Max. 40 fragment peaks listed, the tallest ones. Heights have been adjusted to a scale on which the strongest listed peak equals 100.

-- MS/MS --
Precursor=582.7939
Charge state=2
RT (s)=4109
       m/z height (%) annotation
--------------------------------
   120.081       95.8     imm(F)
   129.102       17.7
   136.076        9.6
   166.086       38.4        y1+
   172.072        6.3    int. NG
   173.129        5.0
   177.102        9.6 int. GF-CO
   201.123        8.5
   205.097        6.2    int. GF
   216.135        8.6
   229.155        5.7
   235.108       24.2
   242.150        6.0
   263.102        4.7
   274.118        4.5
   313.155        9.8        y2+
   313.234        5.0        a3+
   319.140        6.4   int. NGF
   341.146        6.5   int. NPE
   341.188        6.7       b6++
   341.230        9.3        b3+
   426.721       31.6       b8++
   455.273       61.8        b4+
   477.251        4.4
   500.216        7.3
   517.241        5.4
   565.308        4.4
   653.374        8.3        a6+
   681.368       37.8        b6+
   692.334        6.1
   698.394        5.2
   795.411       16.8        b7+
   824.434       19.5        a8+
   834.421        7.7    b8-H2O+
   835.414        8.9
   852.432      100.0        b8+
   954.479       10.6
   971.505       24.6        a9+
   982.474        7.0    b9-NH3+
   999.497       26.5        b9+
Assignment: RAINPENGFF, secure
Modifications: none
Chemical formula: C53H77N15O15
Precursor mass error: +0.8 ppm
Intensity explained: 79%
Bonds covered: 6 of 9
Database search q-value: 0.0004

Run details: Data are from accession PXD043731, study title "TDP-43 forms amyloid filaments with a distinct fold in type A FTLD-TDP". This one is from Homo sapiens. Protease used: chymotrypsin. Peptides were fragmented with HCD and the spectra were recorded on Orbitrap Eclipse.